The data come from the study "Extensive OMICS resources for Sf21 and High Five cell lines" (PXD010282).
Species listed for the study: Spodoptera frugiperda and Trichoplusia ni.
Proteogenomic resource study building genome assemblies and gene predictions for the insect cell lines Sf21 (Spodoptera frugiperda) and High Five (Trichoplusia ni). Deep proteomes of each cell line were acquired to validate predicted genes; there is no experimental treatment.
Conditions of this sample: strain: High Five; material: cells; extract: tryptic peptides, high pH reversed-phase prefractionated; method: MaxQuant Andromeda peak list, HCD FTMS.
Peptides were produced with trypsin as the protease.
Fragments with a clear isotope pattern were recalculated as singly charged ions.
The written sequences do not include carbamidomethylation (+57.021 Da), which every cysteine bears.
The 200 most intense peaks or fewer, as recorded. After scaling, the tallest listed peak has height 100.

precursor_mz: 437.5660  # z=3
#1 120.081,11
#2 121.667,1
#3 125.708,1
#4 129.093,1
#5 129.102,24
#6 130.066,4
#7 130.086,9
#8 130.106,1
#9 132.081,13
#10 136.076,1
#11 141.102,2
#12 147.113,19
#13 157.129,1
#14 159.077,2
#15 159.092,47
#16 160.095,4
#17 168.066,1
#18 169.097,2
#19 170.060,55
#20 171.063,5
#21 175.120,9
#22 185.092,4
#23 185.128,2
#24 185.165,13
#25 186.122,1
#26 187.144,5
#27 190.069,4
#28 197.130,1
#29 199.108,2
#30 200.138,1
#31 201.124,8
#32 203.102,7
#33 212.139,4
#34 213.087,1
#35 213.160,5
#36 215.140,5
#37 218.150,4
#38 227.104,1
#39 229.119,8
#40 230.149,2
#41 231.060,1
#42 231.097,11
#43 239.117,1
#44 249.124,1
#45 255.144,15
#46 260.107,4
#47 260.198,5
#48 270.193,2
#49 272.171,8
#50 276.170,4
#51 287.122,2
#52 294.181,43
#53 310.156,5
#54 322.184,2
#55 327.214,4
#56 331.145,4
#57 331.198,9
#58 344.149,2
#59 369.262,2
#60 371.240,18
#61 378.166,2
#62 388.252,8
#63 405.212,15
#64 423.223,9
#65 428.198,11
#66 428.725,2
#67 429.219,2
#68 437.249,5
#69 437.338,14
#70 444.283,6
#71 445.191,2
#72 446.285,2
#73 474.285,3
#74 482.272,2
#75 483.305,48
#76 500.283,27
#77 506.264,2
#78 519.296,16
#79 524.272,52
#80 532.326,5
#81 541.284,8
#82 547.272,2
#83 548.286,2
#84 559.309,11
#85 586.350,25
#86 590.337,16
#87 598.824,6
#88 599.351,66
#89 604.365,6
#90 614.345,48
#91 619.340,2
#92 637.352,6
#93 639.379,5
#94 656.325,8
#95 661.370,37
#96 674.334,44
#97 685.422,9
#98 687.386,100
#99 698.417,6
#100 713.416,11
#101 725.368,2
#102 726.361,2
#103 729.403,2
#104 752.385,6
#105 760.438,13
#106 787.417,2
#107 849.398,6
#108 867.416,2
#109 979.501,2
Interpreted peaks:
- imm F, 120.081
- y1-H2O, 129.102
- y1-NH3, 130.086
- y1-H2O isotope, 130.106
- y1, 147.113
- b2-H2O, 212.139
- b2, 230.149
- y2-H2O, 276.170
- y2, 294.181
- b3, 331.198
- int(TEF), 378.166
- y3-H2O, 405.212
- y3, 423.223
- b4, 444.283
- int(TLDD), 445.191
- y4-H2O, 506.264
- y4, 524.272
- y9 2+, 541.284
- b5, 559.309
- y5-H2O, 619.340
- y5, 637.352
- b6-H2O, 656.325
- b6, 674.334
- y6, 752.385
- b7, 787.417
- y7-H2O, 849.398
- y7, 867.416
Sequences that fit:
* KTTLDDLTEFK 99%
Calculated mass: 1309.6765 Da
Precursor mass error: -0.3 ppm
Explained intensity: 27%
Residues the ladder does not order: K1-T2